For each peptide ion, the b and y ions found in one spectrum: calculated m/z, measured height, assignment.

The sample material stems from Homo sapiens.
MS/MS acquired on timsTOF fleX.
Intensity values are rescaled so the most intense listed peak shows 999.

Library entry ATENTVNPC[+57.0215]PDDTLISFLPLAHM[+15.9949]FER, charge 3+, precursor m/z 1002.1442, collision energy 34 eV
517.2253;343 b5+
565.2948;666 y9++
616.2937;926 b6+
730.3366;999 b7+
735.3243;489 y5+
827.3893;94 b8+
845.9529;104 y14++
987.4200;448 b9+
1009.5062;500 y17++
1016.4982;468 y8+
1129.5823;312 y9+
1138.0480;541 y19++
1195.0693;687 y20++
1244.6036;323 y21++
1363.6827;94 y11+

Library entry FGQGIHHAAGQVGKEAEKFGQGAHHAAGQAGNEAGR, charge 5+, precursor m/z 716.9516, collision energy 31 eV
333.1557;462 b3+
432.2201;83 y4+
460.2303;462 b9++
501.2416;68 y11++
546.2631;166 y5+
552.7703;416 b11++
569.7711;999 y12++
602.3045;764 b12++
603.2845;212 y6+
630.8152;538 b13++
674.3217;265 y7+
694.8627;439 b14++
777.3791;182 b7+
794.8698;409 y17++
802.3802;303 y8+
859.4017;424 y9+
859.4239;628 b17++
923.4714;363 b18++
930.4388;492 y10+
1001.4759;76 y11+
1138.5348;159 y12+
1203.6018;166 b12+
1454.2109;68 b29++

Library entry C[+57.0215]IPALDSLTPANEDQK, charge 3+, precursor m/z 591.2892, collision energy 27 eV
274.1220;418 b2+
401.1905;963 y7++
451.7143;527 y8++
555.2960;436 b5+
633.2839;490 y5+
670.3229;518 b6+
704.3210;400 y6+
749.8728;772 y14++
757.3549;536 b7+
801.3737;999 y7+
806.4149;191 y15++
870.4390;82 b8+
902.4214;345 y8+
971.4866;381 b9+
1102.5375;182 y10+

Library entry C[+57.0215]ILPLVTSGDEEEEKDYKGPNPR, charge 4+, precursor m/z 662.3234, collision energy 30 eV
274.1220;210 b2+
387.2061;620 b3+
416.2272;662 y7++
484.2588;231 b4+
540.2889;799 y5+
597.3429;715 b5+
666.8307;831 y11++
668.3839;95 y6+
696.4113;568 b6+
731.3521;999 y12++
795.8734;820 y13++
797.4590;463 b7+
831.4471;736 y7+
853.3868;536 y14++
881.8976;736 y15++
925.4136;915 y16++
941.5125;568 b9+
946.4741;284 y8+
975.9374;957 y17++
1025.4717;558 y18++
1082.0137;515 y19++
1082.5094;579 b19++
1131.0358;568 b20++
1332.6543;410 y11+

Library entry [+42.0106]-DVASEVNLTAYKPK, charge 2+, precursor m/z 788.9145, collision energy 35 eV
535.3239;87 y4+
606.3610;999 y5+
757.3363;292 b7+
820.4927;284 y7+
971.4680;423 b9+
1042.5051;270 b10+
1430.7162;204 b13+

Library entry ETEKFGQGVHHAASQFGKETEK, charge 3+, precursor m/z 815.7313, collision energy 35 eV
377.2031;266 y3+
661.3178;658 b12++
666.8307;784 y12++
735.3602;999 y13++
804.3817;822 b15++
813.4052;961 y15++
820.3835;696 b7+
838.4305;291 y7+
979.4794;480 y18++
1043.5269;569 y19++
1113.5323;519 b10+

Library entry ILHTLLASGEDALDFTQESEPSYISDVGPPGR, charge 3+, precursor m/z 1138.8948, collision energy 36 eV
426.2459;733 y4+
483.2674;999 y5+
578.3661;533 b5+
622.8171;500 y12++
697.3628;599 y7+
762.4872;500 b7+
784.3948;522 y8+
859.4050;289 y16++
897.4789;311 y9+
913.4702;511 b17++
977.9915;566 b18++
1021.5075;833 b19++
1060.5422;477 y10+
1086.0288;699 b20++
1133.0371;710 y21++
1190.5507;322 y22++
1244.6270;466 y12+
1259.6028;932 b23++
1316.1449;466 b24++
1327.0986;611 y25++
1334.7314;666 b13+
1373.6696;111 y13+
1449.7584;278 b14+
1460.7017;433 y14+
1466.7086;544 b27++
1589.7441;433 y15+

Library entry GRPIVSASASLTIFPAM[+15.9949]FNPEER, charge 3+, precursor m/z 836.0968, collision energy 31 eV
530.2569;544 y4+
553.7504;969 y9++
570.8222;772 b12++
610.3671;613 b6+
627.2846;781 y10++
627.3643;682 b13++
644.2998;415 y5+
683.8267;544 y11++
700.8984;504 b14++
784.9434;188 b16++
791.3682;366 y6+
858.4611;574 b17++
931.9953;623 b18++
938.4036;297 y7+
989.0168;890 b19++
1009.4407;583 y8+
1039.5895;386 b11+
1106.4935;999 y9+
1253.5619;218 y10+
1253.7212;208 b13+

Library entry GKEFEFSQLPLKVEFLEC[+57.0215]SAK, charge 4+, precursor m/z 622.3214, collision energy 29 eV
462.2347;266 b4+
465.2126;112 y4+
591.2773;280 b5+
594.2552;294 y5+
605.8105;443 y10++
662.3525;430 y11++
702.8797;355 b12++
707.3392;453 y6+
710.8788;999 y12++
738.3457;257 b6+
767.4209;500 y13++
816.9352;336 b14++
825.3777;266 b7+
831.4502;322 y14++
854.4077;205 y7+
874.9662;327 y15++
890.4694;238 b15++
953.4363;261 b8+
983.4503;131 y8+
1066.5204;135 b9+
1082.5187;187 y9+
1210.6136;117 y10+